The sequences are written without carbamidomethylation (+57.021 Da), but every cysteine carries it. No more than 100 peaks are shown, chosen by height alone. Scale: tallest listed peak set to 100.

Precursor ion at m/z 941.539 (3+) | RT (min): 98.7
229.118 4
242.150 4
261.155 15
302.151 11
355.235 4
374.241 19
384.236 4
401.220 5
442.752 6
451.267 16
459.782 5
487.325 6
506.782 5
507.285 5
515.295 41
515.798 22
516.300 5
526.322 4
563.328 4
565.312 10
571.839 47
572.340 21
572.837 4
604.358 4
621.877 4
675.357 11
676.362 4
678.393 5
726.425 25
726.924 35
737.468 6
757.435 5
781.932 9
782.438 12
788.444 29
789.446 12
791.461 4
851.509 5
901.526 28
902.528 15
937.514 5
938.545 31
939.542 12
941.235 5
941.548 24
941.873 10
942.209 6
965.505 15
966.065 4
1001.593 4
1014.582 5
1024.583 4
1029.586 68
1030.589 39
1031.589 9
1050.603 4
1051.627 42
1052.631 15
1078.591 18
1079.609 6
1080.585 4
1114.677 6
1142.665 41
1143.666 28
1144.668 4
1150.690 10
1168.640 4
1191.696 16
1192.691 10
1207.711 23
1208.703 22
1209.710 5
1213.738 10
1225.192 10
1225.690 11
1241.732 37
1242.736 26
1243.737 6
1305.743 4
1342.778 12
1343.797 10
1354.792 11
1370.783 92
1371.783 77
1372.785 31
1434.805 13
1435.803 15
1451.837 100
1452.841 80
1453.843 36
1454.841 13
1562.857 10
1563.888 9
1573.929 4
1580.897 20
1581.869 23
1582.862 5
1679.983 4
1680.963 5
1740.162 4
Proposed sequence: NLRYQLLQLVEPFGVISNHLILNK selected as M+1
Reliability: strong
Chemical formula: C131H213N35O34
Monoisotopic mass: 2820.6014 Da
Backbone bonds with an ion: 18 of 23
Protein: Matrin-3 (MATR3, P43243)
Species: Homo sapiens
What each peak is: 1451.84: y13, 1370.78: b11, 1452.84: y13 iso1, 1371.78: b11 iso1, 1029.59: b8, 571.84: b9++, 1051.63: y9, 1142.67: b9, 515.30: b8++, 1030.59: b8 iso1, 1241.73: b10, 1453.84: y13 iso2, 726.92: y13++ iso1, 938.55: y8, 1372.79: b11 iso2, 788.44: b6, 901.53: b7, 1143.67: b9 iso1, 1242.74: b10 iso1, 726.43: y13++, 1207.71: y11, 515.80: b8++ iso1, 572.34: b9++ iso1, 1580.90: y14, 374.24: y3, 451.27: b7++, 261.16: y2, 1435.80: y13-NH3 iso1, 1052.63: y9 iso1, 902.53: b7 iso1, 1434.81: y13-NH3, 1454.84: y13 iso3, 1342.78: a11, 782.44: y14-NH3++, 939.54: y8 iso1, 789.45: b6 iso1, 302.15: internal PFG, 675.36: b5, 1354.79: y12, 1562.86: y14-H2O, 1213.74: a10, 1150.69: y10, 1031.59: b8 iso2, 781.93: y14-H2O++, 487.33: y4, 442.75: b7-NH3++, 1114.68: a9, 1243.74: b10 iso2, 737.47: y6, 516.30: b8++ iso2, 507.29: b8-NH3++ iso1, 401.22: internal PFGV, 506.78: b8-NH3++, 851.51: y7, 384.24: b3, 563.33: b9-NH3++, 1144.67: b9 iso2, 572.84: b9++ iso2, 1001.59: a8, 242.15: internal QL, 526.32: y9++, 355.24: internal QLL, 676.36: b5 iso1, 604.36: y11++, 229.12: internal VE

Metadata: Organism(s): Homo sapiens. Sample details: strain: U2OS; treatment: untreated; time: 0 h; extract: His10-SUMO-2 conjugate purification (denaturing). The sample was digested using trypsin. Tandem mass spectra were obtained by HCD.